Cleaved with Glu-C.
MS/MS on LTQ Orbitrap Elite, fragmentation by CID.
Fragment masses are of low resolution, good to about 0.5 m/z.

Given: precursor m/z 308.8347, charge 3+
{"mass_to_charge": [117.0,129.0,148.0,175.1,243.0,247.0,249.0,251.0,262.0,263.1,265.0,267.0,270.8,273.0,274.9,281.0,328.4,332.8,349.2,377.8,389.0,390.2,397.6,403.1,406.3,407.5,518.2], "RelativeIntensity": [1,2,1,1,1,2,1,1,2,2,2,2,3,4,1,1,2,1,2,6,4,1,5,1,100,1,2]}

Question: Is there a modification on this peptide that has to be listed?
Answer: No.

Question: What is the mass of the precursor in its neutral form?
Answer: The neutral mass is 923.482 Da, from (m/z − 1.00728) × 3.

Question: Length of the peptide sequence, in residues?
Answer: 8 residues.

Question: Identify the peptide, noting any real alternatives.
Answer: IGVDHRVE
Conf.: 99%
Next best: none

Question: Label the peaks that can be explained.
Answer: y7++ 406.3, y6++ 377.8, y4++ 270.8, y5++ 328.4